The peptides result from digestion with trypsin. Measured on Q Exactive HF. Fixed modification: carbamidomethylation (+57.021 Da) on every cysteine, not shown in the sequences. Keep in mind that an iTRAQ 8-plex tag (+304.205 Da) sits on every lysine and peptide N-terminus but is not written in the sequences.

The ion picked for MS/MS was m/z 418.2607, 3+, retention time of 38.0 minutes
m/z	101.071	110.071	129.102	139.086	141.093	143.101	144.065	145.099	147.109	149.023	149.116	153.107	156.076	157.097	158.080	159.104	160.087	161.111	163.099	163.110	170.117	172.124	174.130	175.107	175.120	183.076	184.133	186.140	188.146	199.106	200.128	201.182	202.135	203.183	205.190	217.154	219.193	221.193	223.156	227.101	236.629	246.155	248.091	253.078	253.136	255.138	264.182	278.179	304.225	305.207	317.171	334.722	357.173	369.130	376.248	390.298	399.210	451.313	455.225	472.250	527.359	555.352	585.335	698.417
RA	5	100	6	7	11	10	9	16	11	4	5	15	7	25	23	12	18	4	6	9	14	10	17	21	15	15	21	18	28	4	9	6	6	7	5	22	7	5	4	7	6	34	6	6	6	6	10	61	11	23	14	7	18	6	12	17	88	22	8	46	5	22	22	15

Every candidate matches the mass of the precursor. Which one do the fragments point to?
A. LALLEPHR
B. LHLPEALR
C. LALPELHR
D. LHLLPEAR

Candidate D.

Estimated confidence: 95%
Peak labels:
175.120 y1
246.155 y2
472.250 y4
236.629 y4^2+
585.335 y5
698.417 y6
555.352 b2
278.179 b2^2+
334.722 b3^2+
455.225 y4-NH3
390.298 a1
527.359 a2
110.071 imm(H)